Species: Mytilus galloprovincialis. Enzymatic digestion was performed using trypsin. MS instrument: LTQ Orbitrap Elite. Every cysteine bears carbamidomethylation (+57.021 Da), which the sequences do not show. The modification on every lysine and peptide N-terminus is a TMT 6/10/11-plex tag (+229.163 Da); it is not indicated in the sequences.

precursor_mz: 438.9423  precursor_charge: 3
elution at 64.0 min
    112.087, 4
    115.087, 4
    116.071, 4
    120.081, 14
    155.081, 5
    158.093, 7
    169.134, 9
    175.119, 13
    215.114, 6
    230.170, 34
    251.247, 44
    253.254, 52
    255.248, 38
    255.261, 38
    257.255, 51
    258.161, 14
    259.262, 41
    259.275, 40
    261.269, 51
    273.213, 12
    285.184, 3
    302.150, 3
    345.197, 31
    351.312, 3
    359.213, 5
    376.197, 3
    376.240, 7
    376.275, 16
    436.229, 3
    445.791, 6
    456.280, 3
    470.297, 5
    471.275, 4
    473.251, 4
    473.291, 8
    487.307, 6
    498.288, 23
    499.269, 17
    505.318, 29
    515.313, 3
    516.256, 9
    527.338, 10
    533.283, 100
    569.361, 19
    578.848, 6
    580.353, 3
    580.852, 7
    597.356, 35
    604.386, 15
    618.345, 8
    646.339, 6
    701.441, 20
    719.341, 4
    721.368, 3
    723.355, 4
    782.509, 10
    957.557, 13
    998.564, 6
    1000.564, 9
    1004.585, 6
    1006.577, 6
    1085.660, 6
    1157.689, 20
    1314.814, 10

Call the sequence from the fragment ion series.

The precursor appears at m/z 438.9423 with charge 3+; its neutral mass is 1313.805 Da.

y-ion series, C-terminus onward, starting at 19.018 (water plus a proton):
y1 376.275: +357.257 = K(+229.16)
y2 505.318: +129.043 = E
y3 604.386: +99.068 = V
y4 701.441: +97.055 = P
Subtract the last y ion from the whole peptide (MH+): 613.37 = a gap (residues unknown)

Reading from the N-terminal end, the b series starts at a proton (1.007):
b1 359.213: +358.206 = E with the terminal +229.16
b2 515.313: +156.100 = R

Between the cleavages of b 515.313 and y 701.441, by the precursor mass: 99.07 = V

Sequence matched: ERVPVEK (theoretical mass 1313.807 Da).

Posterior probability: 99%
Fragment matches:
112.087: Imm-R-NH3
230.170: cleaved tag
258.161: b2(2+)
359.213: b1
376.275: y1
470.297: y6-NH3(2+)
487.307: y2-H2O
498.288: b2-NH3
505.318: y2
515.313: b2
597.356: b3-NH3
604.386: y3
701.441: y4
1314.814: p